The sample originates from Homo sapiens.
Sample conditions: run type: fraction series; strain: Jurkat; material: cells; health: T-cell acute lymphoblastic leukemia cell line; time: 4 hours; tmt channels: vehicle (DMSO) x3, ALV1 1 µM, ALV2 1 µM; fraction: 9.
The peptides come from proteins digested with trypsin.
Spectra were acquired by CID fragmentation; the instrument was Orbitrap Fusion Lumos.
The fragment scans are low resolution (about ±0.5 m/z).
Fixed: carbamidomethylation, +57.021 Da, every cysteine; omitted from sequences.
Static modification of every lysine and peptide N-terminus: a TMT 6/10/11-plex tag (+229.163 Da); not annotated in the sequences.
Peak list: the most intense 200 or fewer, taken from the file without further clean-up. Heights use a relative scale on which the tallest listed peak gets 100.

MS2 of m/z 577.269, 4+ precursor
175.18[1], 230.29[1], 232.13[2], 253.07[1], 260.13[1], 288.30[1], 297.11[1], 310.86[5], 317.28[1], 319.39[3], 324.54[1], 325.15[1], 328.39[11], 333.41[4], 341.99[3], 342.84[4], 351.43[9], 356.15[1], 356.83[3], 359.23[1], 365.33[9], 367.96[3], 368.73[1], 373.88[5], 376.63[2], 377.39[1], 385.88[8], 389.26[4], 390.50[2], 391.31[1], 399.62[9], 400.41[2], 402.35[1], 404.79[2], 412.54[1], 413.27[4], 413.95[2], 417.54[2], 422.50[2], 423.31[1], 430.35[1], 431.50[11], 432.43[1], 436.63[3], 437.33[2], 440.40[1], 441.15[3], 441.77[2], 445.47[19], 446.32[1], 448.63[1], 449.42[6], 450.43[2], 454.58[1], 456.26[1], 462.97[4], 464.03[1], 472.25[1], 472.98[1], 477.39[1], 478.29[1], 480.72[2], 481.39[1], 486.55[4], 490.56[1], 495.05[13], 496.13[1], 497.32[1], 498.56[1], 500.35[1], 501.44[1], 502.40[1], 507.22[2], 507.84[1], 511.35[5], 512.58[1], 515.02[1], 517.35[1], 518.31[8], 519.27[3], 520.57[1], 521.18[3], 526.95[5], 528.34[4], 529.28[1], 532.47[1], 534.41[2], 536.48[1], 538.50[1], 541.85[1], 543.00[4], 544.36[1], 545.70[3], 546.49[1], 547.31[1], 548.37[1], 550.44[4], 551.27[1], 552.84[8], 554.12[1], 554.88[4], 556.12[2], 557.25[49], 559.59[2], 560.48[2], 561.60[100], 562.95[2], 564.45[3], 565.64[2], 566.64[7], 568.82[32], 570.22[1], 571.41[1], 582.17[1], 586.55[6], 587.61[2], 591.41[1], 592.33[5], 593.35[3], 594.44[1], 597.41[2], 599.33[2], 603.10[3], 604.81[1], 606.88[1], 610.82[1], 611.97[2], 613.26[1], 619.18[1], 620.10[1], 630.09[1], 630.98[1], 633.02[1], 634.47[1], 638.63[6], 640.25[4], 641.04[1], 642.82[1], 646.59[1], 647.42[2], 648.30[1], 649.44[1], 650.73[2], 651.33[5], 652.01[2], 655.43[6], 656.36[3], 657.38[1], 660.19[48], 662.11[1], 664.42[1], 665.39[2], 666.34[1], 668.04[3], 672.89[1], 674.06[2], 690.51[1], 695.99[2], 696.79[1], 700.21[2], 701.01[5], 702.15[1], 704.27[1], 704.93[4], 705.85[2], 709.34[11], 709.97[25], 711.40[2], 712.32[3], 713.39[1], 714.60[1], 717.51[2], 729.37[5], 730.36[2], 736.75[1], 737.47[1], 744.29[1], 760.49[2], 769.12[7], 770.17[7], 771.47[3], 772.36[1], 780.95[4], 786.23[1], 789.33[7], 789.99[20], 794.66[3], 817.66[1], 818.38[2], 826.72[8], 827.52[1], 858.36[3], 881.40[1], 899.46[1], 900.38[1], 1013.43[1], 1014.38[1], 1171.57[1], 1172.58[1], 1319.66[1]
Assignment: M[+15.9949]TNHCVFSANEDHETIR
Match confidence: 99%
Chemical formula: C92[13C]4H149N28[15N]O33S2 | Intensity explained: 24% | Protein: eIF5-mimic protein 1 (BZW2, Q9Y6E2) | Position in protein: 93-109 | Species: Homo sapiens | Observed mass: 2305.047 Da
Peak assignments: 328.39 -> y5(2+), 365.33 -> b4(2+), 385.88 -> y6(2+), 389.26 -> y3, 445.47 -> b5(2+), 495.05 -> b6(2+), 507.22 -> y8(2+), 518.31 -> y4, 519.27 -> y4 13C, 543.00 -> y9(2+), 592.33 -> b3, 655.43 -> y5, 656.36 -> y5 13C, 660.19 -> y11(2+), 709.34 -> y12(2+), 712.32 -> b4-17, 713.39 -> b4-17 13C, 729.37 -> b4, 730.36 -> b4 13C, 789.33 -> y13(2+), 826.72 -> b12(2+)